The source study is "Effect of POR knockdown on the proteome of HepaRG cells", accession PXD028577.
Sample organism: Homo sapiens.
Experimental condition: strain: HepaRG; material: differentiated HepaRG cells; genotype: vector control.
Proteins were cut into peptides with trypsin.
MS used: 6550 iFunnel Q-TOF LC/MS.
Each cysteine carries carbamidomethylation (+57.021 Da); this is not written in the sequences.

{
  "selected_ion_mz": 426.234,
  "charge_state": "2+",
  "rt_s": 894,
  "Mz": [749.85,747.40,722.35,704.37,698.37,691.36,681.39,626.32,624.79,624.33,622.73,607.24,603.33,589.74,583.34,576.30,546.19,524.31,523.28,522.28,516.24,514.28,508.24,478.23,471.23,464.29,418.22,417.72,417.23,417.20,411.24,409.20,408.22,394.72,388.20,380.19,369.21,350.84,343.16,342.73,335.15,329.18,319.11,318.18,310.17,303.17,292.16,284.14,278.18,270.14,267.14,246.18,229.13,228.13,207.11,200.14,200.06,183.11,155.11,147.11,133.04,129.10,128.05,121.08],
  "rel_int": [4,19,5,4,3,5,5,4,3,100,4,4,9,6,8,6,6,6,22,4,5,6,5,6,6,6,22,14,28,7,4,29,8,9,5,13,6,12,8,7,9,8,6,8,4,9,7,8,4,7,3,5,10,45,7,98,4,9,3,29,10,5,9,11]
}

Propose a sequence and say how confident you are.
NLTVNYK
Conf.: 90%
Next best: none in contention

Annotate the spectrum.
ion	m/z
y1	147.11
y2	310.17
y4	523.28
y5	624.33
y6(2+)	369.21
b2	228.13
b3	329.18
y2-H2O	292.16
a2	200.14
prec-H2O(2+)	417.23
prec-NH3(2+)	417.72
internal TVNY	478.23

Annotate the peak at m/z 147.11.
Peak m/z 147.11 -> y1: the last residue (K), charge 1+.

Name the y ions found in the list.
y1, y2, y4, y5 and y6.

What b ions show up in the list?
b2 and b3.

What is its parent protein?
Sulfide:quinone oxidoreductase, mitochondrial (SQOR, Q9Y6N5), residues 254 to 260.